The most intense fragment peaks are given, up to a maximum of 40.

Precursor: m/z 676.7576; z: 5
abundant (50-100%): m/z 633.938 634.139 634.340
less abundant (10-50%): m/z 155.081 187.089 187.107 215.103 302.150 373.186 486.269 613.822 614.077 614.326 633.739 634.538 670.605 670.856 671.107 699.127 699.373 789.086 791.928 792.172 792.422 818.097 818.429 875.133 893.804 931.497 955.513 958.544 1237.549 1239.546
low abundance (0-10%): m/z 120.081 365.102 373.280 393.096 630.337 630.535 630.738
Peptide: DVPGFAIGGLSGGESKSQFWRMVALSTSRLPK at M+1 (prob. 60%)
Measured neutral mass: 3378.752 Da (M+1 peak)
Fragment matches:
imm(F) 120.081
a2+ 187.107
b2+ 215.103
y29^5 614.326
y30^5 633.739
y30^5 13C 633.938
y30^5 13C2 634.139
y30^5 13C3 634.340
y21+++ 789.086
y22+++ 818.097
y22+++ 13C 818.429
y25+++ 893.804
y26+++ 931.497

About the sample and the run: The sample analysed here came from Homo sapiens. Digestion was done with trypsin. Fragmented by HCD.